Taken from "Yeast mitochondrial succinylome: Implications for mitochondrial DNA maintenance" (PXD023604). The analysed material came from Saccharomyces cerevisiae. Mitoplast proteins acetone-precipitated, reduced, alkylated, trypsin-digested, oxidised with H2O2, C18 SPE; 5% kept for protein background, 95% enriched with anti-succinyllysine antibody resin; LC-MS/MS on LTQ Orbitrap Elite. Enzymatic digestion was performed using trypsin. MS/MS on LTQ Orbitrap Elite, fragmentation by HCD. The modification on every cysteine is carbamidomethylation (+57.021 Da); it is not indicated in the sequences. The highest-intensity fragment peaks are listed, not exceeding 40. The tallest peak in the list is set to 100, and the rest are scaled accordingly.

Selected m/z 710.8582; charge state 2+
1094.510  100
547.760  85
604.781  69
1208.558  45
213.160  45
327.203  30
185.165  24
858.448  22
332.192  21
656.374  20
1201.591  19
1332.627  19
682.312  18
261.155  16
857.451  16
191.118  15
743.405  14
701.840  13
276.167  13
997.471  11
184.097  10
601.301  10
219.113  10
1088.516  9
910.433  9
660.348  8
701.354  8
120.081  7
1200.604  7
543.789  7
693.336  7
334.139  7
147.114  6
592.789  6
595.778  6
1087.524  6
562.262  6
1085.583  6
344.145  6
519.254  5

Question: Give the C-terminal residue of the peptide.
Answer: It is arginine (R).

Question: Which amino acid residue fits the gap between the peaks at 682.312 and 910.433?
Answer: The gap comes to 228.121. The residue that fits is lysine (K) with succinylation, residue mass 228.111.

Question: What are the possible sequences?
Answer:
- VLNPSK(+100.02)YQDTR (firm)

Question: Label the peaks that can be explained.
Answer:
1094.510 → y8
547.760 → y8²⁺
604.781 → y9²⁺
1208.558 → y9
213.160 → b2
327.203 → b3
185.165 → a2
682.312 → y5
276.167 → y2
997.471 → y7
910.433 → y6
595.778 → y9-H2O²⁺
519.254 → y4

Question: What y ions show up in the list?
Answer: y2, y4, y5, y6, y7, y8 and y9.